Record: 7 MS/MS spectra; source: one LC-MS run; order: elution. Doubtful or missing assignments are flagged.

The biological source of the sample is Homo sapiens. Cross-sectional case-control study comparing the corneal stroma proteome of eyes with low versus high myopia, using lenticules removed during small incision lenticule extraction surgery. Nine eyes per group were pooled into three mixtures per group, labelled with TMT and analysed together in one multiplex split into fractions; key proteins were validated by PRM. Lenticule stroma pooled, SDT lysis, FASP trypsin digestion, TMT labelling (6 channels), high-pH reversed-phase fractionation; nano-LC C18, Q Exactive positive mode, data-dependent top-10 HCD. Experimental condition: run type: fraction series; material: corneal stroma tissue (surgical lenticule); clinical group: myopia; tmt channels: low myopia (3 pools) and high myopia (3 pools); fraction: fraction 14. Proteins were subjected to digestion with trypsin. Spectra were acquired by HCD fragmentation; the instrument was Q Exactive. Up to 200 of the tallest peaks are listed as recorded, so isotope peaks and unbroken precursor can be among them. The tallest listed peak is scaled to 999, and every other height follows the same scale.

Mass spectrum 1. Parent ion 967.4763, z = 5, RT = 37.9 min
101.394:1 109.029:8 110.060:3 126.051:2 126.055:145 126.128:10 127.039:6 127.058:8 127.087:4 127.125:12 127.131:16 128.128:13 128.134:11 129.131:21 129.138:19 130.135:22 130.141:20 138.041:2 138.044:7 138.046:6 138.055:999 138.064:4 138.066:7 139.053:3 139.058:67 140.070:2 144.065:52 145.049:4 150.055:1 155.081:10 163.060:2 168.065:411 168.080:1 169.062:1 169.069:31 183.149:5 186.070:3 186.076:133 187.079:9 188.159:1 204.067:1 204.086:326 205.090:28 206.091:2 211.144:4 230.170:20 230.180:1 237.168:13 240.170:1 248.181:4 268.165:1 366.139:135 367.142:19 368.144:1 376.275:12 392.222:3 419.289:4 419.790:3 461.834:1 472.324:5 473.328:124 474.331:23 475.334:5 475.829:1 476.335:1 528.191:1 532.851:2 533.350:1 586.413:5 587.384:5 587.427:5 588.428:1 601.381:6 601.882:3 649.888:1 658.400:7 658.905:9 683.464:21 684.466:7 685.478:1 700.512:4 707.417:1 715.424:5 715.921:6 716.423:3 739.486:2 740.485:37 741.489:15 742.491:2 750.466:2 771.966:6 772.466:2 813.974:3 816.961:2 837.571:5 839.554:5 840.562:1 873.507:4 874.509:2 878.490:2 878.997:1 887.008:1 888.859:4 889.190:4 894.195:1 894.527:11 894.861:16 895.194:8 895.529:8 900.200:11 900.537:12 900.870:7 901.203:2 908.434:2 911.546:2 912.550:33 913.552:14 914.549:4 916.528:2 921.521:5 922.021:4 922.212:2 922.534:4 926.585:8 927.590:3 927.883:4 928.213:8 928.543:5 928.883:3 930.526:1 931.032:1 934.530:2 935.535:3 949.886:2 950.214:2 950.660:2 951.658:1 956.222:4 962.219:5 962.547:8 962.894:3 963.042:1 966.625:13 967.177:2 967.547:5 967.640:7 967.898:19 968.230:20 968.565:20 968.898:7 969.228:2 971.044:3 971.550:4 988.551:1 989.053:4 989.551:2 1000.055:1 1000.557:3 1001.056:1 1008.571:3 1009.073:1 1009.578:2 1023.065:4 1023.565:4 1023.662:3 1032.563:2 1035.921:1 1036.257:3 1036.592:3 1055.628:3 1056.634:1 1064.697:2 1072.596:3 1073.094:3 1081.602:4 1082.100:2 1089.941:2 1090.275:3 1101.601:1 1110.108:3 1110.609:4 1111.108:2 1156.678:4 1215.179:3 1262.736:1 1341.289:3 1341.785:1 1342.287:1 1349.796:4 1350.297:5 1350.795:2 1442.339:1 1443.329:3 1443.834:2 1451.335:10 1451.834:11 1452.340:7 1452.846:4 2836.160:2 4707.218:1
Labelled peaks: y1 +K[TMT6plex] (376.275) | y2 +P (473.328) | y2^2 (237.168) | y4 +PL (683.464) | y5 +G (740.485) | HexNAc fragment oxonium (138.055) | HexNAc fragment oxonium (144.065) | HexNAc-2H2O oxonium (168.065) | HexNAc-H2O oxonium (186.076) | HexNAc oxonium (204.086) | HexHexNAc oxonium (366.139) | Y0^3 (900.200) | Y1^2 (1451.335) | int(GP-CO) (127.087) | int(GP) (155.081) | int(PL-CO) (183.149) | int(PL) (211.144) | int(GPL) (268.165) | cleaved tag (230.170) | reporter (126.128) | reporter (127.125) | reporter (127.131) | reporter (128.128) | reporter (128.134) | reporter (129.131) | reporter (129.138) | reporter (130.135) | reporter (130.141) | HexNAc-2H2O oxonium M+1 (169.069) | HexNAc-H2O oxonium M+1 (187.079) | HexNAc oxonium M+1 (205.090) | HexNAc oxonium M+2 (206.091) | HexHexNAc oxonium M+1 (367.142) | HexHexNAc oxonium M+2 (368.144) | y2 M+1 (474.331) | y2 M+2 (475.334) | y2 M+3 (476.335) | y4 M+1 (684.466) | y5 M+1 (741.489) | y5 M+2 (742.491) | Y0^3 M+1 (900.537) | Y0^3 M+2 (900.870) | Y0^3 M+3 (901.203) | Y1^2 M+1 (1451.834) | Y1^2 M+2 (1452.340) | Y1^2 M+3 (1452.846)
Peptide: [TMT6plex]-K[TMT6plex]LHINHNNLTESVGPLPK[TMT6plex] carrying about 2134 Da of N-glycan of unsettled composition, taking the precursor as the M+1 isotope peak - 90%

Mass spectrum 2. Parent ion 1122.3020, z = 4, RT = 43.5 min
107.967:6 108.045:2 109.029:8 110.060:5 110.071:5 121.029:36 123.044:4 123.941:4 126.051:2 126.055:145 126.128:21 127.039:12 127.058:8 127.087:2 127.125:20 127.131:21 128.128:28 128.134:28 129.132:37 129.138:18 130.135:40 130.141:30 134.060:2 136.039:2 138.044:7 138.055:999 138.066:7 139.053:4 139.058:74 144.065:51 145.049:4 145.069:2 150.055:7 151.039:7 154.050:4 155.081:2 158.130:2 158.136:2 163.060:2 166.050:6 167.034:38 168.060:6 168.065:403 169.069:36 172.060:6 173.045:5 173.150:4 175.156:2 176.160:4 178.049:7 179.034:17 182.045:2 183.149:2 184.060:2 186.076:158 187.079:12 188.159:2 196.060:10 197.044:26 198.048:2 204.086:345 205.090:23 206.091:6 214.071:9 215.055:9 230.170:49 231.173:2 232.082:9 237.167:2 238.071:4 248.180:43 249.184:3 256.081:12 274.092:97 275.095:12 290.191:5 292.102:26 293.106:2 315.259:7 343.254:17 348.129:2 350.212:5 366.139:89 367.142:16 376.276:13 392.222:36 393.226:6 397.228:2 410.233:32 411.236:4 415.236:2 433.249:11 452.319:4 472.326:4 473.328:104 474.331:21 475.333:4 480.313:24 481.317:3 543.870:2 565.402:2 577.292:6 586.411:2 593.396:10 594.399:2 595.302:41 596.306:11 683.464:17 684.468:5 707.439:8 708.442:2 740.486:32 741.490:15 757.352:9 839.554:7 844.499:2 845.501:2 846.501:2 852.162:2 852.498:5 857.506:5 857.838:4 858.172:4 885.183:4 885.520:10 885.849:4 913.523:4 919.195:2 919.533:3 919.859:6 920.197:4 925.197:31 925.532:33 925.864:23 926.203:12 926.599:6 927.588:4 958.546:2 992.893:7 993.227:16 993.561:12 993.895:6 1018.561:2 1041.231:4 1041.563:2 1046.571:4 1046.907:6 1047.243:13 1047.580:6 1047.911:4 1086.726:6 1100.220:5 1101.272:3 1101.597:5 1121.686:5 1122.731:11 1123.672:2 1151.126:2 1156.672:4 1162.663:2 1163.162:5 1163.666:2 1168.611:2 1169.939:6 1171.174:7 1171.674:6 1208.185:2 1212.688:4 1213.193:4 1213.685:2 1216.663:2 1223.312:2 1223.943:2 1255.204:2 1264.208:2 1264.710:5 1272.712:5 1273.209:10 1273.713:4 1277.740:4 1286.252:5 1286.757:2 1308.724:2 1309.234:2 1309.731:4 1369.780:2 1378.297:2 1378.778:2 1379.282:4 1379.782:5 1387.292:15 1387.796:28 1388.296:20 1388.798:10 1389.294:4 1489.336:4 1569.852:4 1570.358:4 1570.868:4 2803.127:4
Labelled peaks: no assignments
Peptide: none found

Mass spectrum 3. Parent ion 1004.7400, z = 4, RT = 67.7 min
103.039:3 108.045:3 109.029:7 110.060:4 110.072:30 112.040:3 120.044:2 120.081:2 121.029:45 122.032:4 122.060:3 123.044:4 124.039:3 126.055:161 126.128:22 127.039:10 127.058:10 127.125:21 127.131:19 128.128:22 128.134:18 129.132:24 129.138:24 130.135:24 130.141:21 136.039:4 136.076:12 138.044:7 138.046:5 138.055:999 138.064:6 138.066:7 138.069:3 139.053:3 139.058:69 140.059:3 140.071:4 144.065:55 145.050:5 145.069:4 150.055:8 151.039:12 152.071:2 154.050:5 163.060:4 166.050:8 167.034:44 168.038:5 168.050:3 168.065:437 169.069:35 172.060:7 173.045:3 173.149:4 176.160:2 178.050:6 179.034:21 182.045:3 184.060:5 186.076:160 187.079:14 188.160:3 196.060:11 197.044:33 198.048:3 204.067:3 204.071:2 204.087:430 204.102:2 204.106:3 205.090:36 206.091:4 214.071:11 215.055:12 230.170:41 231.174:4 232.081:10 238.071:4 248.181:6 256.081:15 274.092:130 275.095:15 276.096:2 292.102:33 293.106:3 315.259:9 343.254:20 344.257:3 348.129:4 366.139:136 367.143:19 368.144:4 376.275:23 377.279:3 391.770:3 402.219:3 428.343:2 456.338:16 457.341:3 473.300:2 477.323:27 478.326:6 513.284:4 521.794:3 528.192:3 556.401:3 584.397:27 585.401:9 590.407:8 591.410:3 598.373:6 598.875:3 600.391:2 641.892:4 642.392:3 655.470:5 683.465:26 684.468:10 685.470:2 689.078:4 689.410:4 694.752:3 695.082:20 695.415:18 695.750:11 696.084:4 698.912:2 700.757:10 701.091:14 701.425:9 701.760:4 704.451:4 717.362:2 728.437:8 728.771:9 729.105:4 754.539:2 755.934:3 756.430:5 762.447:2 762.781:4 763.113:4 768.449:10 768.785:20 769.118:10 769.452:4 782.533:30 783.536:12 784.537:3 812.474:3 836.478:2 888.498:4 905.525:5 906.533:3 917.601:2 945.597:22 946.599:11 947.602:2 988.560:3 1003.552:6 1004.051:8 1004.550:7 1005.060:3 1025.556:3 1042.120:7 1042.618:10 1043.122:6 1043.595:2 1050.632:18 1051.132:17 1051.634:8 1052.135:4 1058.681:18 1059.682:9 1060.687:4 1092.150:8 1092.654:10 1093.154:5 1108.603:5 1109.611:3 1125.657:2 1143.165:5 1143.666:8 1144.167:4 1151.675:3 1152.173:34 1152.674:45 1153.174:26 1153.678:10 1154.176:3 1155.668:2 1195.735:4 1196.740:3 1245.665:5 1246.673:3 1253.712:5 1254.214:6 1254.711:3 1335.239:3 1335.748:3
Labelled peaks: y1 +K[TMT6plex] (376.275) | y2 +T (477.323) | b1 +[TMT6plex]-L (343.254) | b2 +L (456.338) | b3 +Q (584.397) | b4 +V (683.465) | b5 +V (782.533) | b6 +Y (945.597) | b7 +L (1058.681) | a4 (655.470) | a5 (754.539) | a6 (917.601) | HexNAc fragment oxonium (138.055) | HexNAc fragment oxonium (144.065) | HexNAc-2H2O oxonium (168.065) | HexNAc-H2O oxonium (186.076) | HexNAc oxonium (204.087) | NeuAc-H2O oxonium (274.092) | NeuAc oxonium (292.102) | HexHexNAc oxonium (366.139) | Y0^3 (700.757) | Y1^3 (768.449) | Y0^2 (1050.632) | Y1^2 (1152.173) | int(VYLH) (513.284) | immonium H (110.072) | immonium Y (136.076) | cleaved tag (230.170) | reporter (126.128) | reporter (127.125) | reporter (127.131) | reporter (128.128) | reporter (128.134) | reporter (129.132) | reporter (129.138) | reporter (130.135) | reporter (130.141) | HexNAc fragment oxonium M+1 (145.069) | HexNAc-2H2O oxonium M+1 (169.069) | HexNAc-H2O oxonium M+1 (187.079) | HexNAc oxonium M+1 (205.090) | HexNAc oxonium M+2 (206.091) | cleaved tag M+1 (231.174) | NeuAc-H2O oxonium M+1 (275.095) | NeuAc-H2O oxonium M+2 (276.096) | NeuAc oxonium M+1 (293.106) | b1 M+1 (344.257) | HexHexNAc oxonium M+1 (367.143) | HexHexNAc oxonium M+2 (368.144) | y1 M+1 (377.279) | b2 M+1 (457.341) | y2 M+1 (478.326) | b3 M+1 (585.401) | b4 M+1 (684.468) | b4 M+2 (685.470) | Y0^3 M+1 (701.091) | Y0^3 M+2 (701.425) | Y0^3 M+3 (701.760) | Y1^3 M+1 (768.785) | Y1^3 M+2 (769.118) | Y1^3 M+3 (769.452) | b5 M+1 (783.536) | b5 M+2 (784.537) | b6 M+1 (946.599) | b6 M+2 (947.602) | Y0^2 M+1 (1051.132) | Y0^2 M+2 (1051.634) | Y0^2 M+3 (1052.135) | b7 M+1 (1059.682) | b7 M+2 (1060.687) | Y1^2 M+1 (1152.674) | Y1^2 M+2 (1153.174) | Y1^2 M+3 (1153.678)
Peptide: [TMT6plex]-LLQVVYLHSNN[Glycan:HexNAc4Hex5NeuAc1]ITK[TMT6plex] with an M+2 precursor - 90%
Protein: Biglycan (BGN, P21810)
Residues the ladder does not order: H8-I12

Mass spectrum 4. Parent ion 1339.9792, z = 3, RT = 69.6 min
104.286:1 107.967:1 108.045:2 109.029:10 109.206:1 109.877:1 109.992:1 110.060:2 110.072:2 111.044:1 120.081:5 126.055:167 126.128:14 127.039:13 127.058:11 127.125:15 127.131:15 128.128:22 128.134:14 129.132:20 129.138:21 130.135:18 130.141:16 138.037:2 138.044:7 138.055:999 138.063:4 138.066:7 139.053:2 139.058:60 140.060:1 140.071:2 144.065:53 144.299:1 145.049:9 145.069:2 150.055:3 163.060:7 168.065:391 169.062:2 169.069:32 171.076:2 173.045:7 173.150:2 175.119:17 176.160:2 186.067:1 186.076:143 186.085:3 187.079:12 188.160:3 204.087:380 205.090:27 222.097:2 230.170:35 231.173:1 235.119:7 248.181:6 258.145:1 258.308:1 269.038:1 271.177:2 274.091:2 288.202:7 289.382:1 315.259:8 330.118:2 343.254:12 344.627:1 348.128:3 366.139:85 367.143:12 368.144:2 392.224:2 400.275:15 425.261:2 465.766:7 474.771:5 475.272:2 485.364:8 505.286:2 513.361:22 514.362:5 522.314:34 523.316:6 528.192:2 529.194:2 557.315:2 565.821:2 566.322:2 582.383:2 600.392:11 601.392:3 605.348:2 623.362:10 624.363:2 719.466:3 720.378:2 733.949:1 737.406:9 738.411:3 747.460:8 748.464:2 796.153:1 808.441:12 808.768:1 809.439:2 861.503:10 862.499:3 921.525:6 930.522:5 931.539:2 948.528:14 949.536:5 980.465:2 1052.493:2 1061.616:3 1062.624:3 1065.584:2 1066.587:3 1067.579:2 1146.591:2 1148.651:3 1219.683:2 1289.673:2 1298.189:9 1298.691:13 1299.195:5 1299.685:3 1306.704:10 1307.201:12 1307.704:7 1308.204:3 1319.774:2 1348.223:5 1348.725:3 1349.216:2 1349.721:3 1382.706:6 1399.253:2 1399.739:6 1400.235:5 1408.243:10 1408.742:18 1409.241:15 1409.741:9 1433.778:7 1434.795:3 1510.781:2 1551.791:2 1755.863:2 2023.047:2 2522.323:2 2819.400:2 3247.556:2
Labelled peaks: y1 +R (175.119) | y4 +PHL (522.314) | y5 +T (623.362) | y7 +AN (808.441) | b1 +[TMT6plex]-L (343.254) | b2 +G (400.275) | b3 +L (513.361) | b4 +S (600.392) | b7 +FNS (948.528) | HexNAc fragment oxonium (138.055) | HexNAc fragment oxonium (144.065) | HexNAc-2H2O oxonium (168.065) | HexNAc-H2O oxonium (186.076) | HexNAc oxonium (204.087) | HexHexNAc oxonium (366.139) | Y0^2 (1306.704) | Y1^2 (1408.243) | int(PH) (235.119) | int(GLS) (258.145) | cleaved tag (230.170) | reporter (126.128) | reporter (127.125) | reporter (127.131) | reporter (128.128) | reporter (128.134) | reporter (129.132) | reporter (129.138) | reporter (130.135) | reporter (130.141) | HexNAc fragment oxonium M+1 (145.069) | HexNAc-2H2O oxonium M+1 (169.069) | HexNAc-H2O oxonium M+1 (187.079) | HexNAc oxonium M+1 (205.090) | cleaved tag M+1 (231.173) | HexHexNAc oxonium M+1 (367.143) | HexHexNAc oxonium M+2 (368.144) | b3 M+1 (514.362) | y4 M+1 (523.316) | b4 M+1 (601.392) | y5 M+1 (624.363) | y7 M+1 (809.439) | b7 M+1 (949.536) | Y0^2 M+1 (1307.201) | Y0^2 M+2 (1307.704) | Y0^2 M+3 (1308.204) | Y1^2 M+1 (1408.742) | Y1^2 M+2 (1409.241) | Y1^2 M+3 (1409.741)
Peptide: [TMT6plex]-LGLSFNSISAVDNGSLANTPHLR with an N-glycan of about 1404 Da, composition not settled, taking the precursor as the M+2 isotope peak - 90%

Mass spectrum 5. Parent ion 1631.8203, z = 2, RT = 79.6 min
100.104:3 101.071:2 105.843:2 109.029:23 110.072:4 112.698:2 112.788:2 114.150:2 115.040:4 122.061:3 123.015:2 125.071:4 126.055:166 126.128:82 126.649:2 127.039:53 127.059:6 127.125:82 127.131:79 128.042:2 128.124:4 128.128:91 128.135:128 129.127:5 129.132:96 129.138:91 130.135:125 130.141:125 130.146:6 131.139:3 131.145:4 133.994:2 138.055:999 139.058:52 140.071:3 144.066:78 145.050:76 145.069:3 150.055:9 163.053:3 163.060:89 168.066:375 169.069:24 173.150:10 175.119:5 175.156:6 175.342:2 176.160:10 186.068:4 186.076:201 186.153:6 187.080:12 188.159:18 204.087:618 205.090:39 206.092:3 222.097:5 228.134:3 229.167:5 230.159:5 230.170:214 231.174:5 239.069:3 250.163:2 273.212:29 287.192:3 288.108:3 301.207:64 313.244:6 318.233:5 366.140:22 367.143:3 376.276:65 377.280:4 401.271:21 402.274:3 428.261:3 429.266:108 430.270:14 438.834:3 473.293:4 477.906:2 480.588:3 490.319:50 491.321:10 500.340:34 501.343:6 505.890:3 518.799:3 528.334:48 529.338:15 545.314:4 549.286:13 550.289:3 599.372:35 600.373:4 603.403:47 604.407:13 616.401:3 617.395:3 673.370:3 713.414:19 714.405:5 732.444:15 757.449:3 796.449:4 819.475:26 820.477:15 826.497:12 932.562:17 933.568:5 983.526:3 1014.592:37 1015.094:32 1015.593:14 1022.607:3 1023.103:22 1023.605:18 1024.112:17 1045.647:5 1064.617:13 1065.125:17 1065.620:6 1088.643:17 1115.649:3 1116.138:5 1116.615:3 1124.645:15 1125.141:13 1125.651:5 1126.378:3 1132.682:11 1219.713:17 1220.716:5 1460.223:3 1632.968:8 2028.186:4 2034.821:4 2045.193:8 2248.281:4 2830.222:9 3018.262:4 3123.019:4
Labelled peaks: y1 +K[TMT6plex] (376.276) | y2 +N (490.319) | y3 +L (603.403) | y4 +E (732.444) | y5 +S (819.475) | y6 +L (932.562) | y8 +SL (1132.682) | y9 +S (1219.713) | b1 +[TMT6plex]-A (301.207) | b2 +Q (429.266) | b3 +V (528.334) | b4 +A (599.372) | b5 +N (713.414) | b6 +L (826.497) | a1 (273.212) | a2 (401.271) | a3 (500.340) | HexNAc fragment oxonium (138.055) | HexNAc fragment oxonium (144.066) | HexNAc-2H2O oxonium (168.066) | HexNAc-H2O oxonium (186.076) | HexNAc oxonium (204.087) | HexHexNAc oxonium (366.140) | Y0^2 (1023.103) | Y1^2 (1124.645) | int(QV) (228.134) | immonium Q (101.071) | cleaved tag (230.170) | reporter (126.128) | reporter (127.125) | reporter (127.131) | reporter (128.124) | reporter (128.128) | reporter (128.135) | reporter (129.127) | reporter (129.132) | reporter (129.138) | reporter (130.135) | reporter (130.141) | reporter (130.146) | reporter (131.139) | reporter (131.145) | HexNAc fragment oxonium M+1 (139.058) | HexNAc fragment oxonium M+1 (145.069) | HexNAc-2H2O oxonium M+1 (169.069) | HexNAc-H2O oxonium M+1 (187.080) | HexNAc oxonium M+1 (205.090) | HexNAc oxonium M+2 (206.092) | cleaved tag M+1 (231.174) | HexHexNAc oxonium M+1 (367.143) | y1 M+1 (377.280) | a2 M+1 (402.274) | b2 M+1 (430.270) | y2 M+1 (491.321) | a3 M+1 (501.343) | b3 M+1 (529.338) | b4 M+1 (600.373) | y3 M+1 (604.407) | y5 M+1 (820.477) | y6 M+1 (933.568) | Y0^2 M+1 (1023.605) | Y0^2 M+2 (1024.112) | Y1^2 M+1 (1125.141) | Y1^2 M+2 (1125.651) | y9 M+1 (1220.716)
Peptide: [TMT6plex]-AQVAN[Glycan:HexNAc2Hex5]LSSLLSELNK[TMT6plex] with an M+1 precursor - 90%
Protein: Angiopoietin-related protein 7 (ANGPTL7, O43827)
Residues the ladder does not order: S8-L9

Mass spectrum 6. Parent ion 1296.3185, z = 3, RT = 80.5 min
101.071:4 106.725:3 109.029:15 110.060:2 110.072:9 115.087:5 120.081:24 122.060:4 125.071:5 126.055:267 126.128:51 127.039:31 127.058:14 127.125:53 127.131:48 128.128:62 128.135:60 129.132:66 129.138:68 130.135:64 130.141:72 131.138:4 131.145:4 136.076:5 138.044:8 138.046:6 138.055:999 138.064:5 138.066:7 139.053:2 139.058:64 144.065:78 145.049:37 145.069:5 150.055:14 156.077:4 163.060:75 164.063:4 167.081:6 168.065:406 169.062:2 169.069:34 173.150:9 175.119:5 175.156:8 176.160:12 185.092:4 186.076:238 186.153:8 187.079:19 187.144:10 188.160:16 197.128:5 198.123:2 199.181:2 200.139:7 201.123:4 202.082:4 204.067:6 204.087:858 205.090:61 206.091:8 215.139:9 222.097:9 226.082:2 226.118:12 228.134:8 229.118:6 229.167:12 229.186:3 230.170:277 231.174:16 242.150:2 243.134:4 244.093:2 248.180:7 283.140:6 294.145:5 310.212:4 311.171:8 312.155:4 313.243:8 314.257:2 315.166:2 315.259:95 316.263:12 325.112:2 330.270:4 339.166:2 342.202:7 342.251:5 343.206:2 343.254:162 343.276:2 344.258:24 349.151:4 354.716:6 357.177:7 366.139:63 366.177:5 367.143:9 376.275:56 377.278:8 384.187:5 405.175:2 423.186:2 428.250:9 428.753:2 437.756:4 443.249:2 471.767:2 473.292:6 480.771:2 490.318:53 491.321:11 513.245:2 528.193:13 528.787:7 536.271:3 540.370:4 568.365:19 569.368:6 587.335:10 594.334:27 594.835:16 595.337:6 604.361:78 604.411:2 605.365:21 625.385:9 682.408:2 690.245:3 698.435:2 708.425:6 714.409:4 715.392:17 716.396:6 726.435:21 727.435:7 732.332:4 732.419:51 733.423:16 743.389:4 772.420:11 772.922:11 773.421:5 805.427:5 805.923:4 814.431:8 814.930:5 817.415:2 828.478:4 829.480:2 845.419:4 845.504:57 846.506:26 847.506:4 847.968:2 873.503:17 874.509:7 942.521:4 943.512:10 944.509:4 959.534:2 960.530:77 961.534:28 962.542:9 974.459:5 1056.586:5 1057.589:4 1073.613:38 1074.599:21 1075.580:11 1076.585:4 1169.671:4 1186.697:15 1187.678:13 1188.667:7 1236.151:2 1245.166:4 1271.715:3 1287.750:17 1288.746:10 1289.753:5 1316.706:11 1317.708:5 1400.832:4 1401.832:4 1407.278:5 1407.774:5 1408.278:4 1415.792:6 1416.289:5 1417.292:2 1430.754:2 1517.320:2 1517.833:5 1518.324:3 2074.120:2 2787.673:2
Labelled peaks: no assignments
Peptide: unassigned

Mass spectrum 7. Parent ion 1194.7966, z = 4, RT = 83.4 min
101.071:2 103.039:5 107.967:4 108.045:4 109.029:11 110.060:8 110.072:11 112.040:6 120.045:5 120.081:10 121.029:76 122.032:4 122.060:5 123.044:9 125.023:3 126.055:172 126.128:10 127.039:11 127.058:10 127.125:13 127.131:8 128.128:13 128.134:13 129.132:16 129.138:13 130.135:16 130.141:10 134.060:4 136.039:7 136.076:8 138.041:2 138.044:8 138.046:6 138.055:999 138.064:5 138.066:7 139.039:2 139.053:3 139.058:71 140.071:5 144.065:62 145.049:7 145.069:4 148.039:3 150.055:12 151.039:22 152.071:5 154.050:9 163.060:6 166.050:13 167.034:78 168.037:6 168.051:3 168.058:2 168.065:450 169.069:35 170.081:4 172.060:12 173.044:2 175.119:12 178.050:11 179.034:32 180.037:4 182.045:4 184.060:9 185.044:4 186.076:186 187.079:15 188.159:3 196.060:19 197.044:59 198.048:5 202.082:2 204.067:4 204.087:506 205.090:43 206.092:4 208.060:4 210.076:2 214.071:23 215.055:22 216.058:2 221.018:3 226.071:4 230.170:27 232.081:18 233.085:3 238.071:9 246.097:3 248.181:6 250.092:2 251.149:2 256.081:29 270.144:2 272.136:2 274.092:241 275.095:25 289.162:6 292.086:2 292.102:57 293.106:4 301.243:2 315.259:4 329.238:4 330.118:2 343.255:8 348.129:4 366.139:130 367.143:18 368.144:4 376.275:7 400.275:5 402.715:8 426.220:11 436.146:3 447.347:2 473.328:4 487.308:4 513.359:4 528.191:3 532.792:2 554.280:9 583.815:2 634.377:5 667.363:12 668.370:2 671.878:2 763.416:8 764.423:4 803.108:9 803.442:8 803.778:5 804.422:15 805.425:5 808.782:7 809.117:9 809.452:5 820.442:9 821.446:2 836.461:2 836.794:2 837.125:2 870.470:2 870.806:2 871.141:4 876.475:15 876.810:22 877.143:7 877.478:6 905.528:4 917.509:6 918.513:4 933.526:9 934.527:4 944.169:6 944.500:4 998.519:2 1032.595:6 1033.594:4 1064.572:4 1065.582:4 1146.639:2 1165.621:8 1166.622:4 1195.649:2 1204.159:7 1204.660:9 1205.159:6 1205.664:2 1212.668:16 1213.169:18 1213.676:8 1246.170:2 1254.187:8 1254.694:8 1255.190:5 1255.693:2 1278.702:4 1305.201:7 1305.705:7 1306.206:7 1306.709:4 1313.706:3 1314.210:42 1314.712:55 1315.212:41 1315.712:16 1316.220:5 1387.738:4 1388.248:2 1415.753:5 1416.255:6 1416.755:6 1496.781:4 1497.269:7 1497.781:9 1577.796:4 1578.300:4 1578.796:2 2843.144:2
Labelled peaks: y1 +R (175.119) | y3 +HN (426.220) | y5 +LQ (667.363) | y6 +H (804.422) | HexNAc fragment oxonium (138.055) | HexNAc fragment oxonium (144.065) | HexNAc-2H2O oxonium (168.065) | HexNAc-H2O oxonium (186.076) | HexNAc oxonium (204.087) | NeuAc-H2O oxonium (274.092) | NeuAc oxonium (292.102) | HexHexNAc oxonium (366.139) | Y1^3 (876.475) | Y0^2 (1212.668) | Y1^2 (1314.210) | int(IH) (251.149) | immonium Q (101.071) | immonium H (110.072) | cleaved tag (230.170) | reporter (126.128) | reporter (127.125) | reporter (127.131) | reporter (128.128) | reporter (128.134) | reporter (129.132) | reporter (129.138) | reporter (130.135) | reporter (130.141) | HexNAc fragment oxonium M+1 (145.069) | HexNAc-2H2O oxonium M+1 (169.069) | HexNAc-H2O oxonium M+1 (187.079) | HexNAc oxonium M+1 (205.090) | HexNAc oxonium M+2 (206.092) | NeuAc-H2O oxonium M+1 (275.095) | NeuAc oxonium M+1 (293.106) | HexHexNAc oxonium M+1 (367.143) | HexHexNAc oxonium M+2 (368.144) | y5 M+1 (668.370) | y6 M+1 (805.425) | Y1^3 M+1 (876.810) | Y1^3 M+2 (877.143) | Y1^3 M+3 (877.478) | Y0^2 M+1 (1213.169) | Y0^2 M+2 (1213.676) | Y1^2 M+1 (1314.712) | Y1^2 M+2 (1315.212) | Y1^2 M+3 (1315.712)
Peptide: [TMT6plex]-LGSFEGLVNLTFIHLQHNR, glycosylated (about 2352 Da of glycan, composition uncertain) - 90%